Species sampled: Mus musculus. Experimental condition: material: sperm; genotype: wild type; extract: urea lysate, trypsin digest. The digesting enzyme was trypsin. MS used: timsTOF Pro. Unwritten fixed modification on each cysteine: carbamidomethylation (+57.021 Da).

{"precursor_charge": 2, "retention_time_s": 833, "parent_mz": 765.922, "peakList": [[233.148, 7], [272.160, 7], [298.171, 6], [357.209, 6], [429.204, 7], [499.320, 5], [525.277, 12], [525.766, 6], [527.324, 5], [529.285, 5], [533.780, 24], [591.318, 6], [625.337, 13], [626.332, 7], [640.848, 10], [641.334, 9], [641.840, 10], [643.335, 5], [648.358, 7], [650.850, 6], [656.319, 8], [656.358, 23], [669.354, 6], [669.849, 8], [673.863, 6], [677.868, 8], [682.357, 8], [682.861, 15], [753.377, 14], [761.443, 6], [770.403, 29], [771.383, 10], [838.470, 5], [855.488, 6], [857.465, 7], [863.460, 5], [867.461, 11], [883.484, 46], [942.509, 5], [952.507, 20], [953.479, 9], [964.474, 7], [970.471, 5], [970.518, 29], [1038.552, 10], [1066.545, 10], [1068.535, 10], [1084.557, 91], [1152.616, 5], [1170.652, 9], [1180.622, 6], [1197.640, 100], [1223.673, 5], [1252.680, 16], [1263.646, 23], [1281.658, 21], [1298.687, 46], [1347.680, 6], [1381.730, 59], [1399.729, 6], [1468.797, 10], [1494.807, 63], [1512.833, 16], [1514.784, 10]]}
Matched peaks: 233.148 [y2+ +TL]; 648.358 [y6+]; 761.443 [y7+ +L]; 357.209 [b3+ +KVE]; 527.324 [b5+ +GL]; 656.358 [b6+ +E]; 770.403 [b7+ +N]; 883.484 [b8+ +L]; 970.518 [b9+ +S]; 1084.557 [b10+ +N]; 1197.640 [b11+ +L]; 1298.687 [b12+ +T]; 1399.729 [b13+ +T]; 857.465 [y8-H2O+]; 753.377 [b7-NH3+]; 952.507 [b9-H2O+]; 953.479 [b9-NH3+]; 1066.545 [b10-H2O+]; 533.780 [b10-H2O++]; 1180.622 [b11-NH3+]; 1281.658 [b12-NH3+]; 640.848 [b12-H2O++]; 641.334 [b12-NH3++]; 1381.730 [b13-H2O+]; 499.320 [a5+]; 855.488 [a8+]; 429.204 [internal NLSN]; 641.840 [b12-NH3++ M+1]
First choice: KVEGLENLSNLTTL
Probability correct: 99%
Modified residues: none
Intensity explained: 63%
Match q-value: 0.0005
Observed mass: 1529.829 Da
Peptide ends: one end was not made by the enzyme
Residues the ladder does not order: K1-E3, G4-L5